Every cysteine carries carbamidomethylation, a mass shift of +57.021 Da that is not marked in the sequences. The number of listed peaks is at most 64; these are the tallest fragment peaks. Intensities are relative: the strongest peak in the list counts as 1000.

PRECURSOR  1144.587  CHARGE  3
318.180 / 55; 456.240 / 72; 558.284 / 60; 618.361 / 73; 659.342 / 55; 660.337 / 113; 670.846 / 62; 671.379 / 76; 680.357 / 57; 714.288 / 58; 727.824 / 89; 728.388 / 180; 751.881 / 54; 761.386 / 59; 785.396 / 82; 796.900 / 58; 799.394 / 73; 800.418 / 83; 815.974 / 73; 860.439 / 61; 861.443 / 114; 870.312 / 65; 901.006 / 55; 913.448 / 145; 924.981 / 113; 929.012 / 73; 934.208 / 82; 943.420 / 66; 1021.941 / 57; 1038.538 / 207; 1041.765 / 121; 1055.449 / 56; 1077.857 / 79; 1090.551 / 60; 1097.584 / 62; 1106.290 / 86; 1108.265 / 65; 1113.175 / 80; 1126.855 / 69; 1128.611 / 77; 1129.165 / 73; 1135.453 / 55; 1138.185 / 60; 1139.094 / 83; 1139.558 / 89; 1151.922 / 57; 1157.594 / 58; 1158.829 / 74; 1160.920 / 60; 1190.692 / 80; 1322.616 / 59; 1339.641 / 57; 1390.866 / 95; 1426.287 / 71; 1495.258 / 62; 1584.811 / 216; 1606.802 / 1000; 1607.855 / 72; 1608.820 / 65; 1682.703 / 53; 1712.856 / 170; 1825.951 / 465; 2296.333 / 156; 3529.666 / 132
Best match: VNLGSSLEDGALTVVEQIPGLVEYSDQTQTLR (good)
Chemical formula: C148H243N39O54
Theoretical neutral mass: 3430.7468 Da
Share of listed intensity explained: 42%
Cleavages seen: 10 of 31
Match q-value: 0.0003
Stretches of unproven order: V1-S6, D9-V14, V15-E16, P19-L21, V22-S25, D26-Q27, T28-R32
Fragment assignments:
| m/z | ion |
|---|---|
| 618.361 | y5 |
| 861.443 | y7 |
| 1339.641 | y11 |
| 1606.802 | y14 |
| 860.439 | y15++ |
| 1038.538 | y18++ |
| 558.284 | b6 |
| 671.379 | b7 |
| 800.418 | b8 |
| 1584.811 | b16 |
| 1712.856 | b17 |
| 1825.951 | b18 |
| 1322.616 | y11-NH3 |
| 1139.558 | b12-NH3 |
| 659.342 | int. PGLVEY |

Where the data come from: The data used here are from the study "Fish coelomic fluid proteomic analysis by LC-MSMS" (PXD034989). The protease here was trypsin. Measurements were performed with timsTOF Pro as the instrument.